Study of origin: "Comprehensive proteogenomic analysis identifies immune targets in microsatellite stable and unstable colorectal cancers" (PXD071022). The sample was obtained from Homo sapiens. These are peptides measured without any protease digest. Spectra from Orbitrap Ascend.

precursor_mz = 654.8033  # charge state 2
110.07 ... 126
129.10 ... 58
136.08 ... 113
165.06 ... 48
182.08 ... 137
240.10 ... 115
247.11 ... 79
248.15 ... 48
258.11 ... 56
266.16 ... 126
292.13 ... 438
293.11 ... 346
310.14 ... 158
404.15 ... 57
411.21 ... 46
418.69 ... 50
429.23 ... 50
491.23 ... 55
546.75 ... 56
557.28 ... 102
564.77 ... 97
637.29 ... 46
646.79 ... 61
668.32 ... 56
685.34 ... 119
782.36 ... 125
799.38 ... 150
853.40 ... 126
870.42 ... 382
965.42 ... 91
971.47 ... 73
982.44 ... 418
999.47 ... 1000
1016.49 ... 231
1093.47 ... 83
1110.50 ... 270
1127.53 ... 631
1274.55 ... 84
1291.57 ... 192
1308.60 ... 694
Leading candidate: HKYQQNAEQY
Assignment confidence: secure
Modifications: none | Calculated monoisotopic mass: 1307.5895 Da | Intensity explained: 83% | Cleavages seen: 8 of 9 | Protein match: Histone-lysine N-methyltransferase SETD2 (SETD2, Q9BYW2) | Order not fixed by the main ion series: H1-K2
Fragment annotation: Imm-H at 110.07, Imm-Y at 136.08, y1+ at 182.08, internal-EQ-H2O at 240.10, b2-H2O+ at 248.15, internal-EQ at 258.11, b2+ at 266.16, y2-H2O+ at 292.13, y2-NH3+ at 293.11, y2+ at 310.14, b3-H2O+ at 411.21, b3+ at 429.23, b8-H2O++ at 491.23, b4+ at 557.28, b5-NH3+ at 668.32, b5+ at 685.34, b6-NH3+ at 782.36, b6+ at 799.38, b7-NH3+ at 853.40, b7+ at 870.42, a8+ at 971.47, b8-NH3+ at 982.44, b8+ at 999.47, b9-NH3+ at 1110.50, b9+ at 1127.53, p+ at 1308.60